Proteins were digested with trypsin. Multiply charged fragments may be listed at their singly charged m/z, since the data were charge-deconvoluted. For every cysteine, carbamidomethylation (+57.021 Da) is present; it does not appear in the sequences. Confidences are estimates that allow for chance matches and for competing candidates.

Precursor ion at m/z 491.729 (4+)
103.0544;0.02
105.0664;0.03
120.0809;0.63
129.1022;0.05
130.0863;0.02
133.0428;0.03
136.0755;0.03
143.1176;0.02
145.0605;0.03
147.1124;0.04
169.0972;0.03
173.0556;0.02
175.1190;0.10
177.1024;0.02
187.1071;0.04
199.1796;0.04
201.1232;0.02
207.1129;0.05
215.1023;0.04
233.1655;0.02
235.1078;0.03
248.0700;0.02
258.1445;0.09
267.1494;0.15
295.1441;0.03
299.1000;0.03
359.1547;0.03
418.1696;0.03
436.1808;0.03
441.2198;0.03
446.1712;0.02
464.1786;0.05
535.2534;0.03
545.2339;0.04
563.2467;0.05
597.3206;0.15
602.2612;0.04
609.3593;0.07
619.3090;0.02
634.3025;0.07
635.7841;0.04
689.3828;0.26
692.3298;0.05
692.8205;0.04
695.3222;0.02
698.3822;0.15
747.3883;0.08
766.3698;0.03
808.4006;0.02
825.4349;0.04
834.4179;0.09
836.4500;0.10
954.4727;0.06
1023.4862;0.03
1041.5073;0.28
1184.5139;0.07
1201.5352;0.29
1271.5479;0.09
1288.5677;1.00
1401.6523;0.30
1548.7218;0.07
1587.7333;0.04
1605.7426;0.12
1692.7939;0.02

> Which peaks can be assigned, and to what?
1288.57 y10, 120.08 imm F, 1401.65 y11, 1201.54 y9, 1041.51 y8, 597.32 y4, 1605.74 y13, 175.12 y1, 1271.55 y10-NH3, 1184.51 y9-NH3, 1548.72 y12, 954.47 y7, 563.25 b6, 692.33 y11-H2O++, 1587.73 y13-H2O, 825.43 y6, 635.78 y10-H2O++, 187.11 a2, 545.23 b6-H2O, 215.10 b2, 692.82 y11-NH3++, 441.22 y3, 535.25 a6, 1023.49 y8-H2O, 359.15 b4, 133.04 imm C(cam), 145.06 int(GS), 248.07 int(SC), 695.32 y5-NH3, 173.06 int(DG), 808.40 y6-NH3, 201.12 int(LS)

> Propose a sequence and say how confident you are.
VDGSGFLSCSELDRHER
Posterior probability: 0.99
Runners-up: none

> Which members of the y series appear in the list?
y1, y3, y4, y6, y7, y8, y9, y10, y11, y12 and y13.

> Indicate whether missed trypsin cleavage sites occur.
The enzyme failed to cut after R14, giving a count of 1.

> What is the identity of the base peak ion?
Identity of m/z 1288.5677: y10 - the last 10 residues (SCSELDRHER), charge 1+.

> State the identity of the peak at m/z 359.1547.
m/z 359.1547 corresponds to b4, i.e. the first 4 residues (VDGS), charge 1+.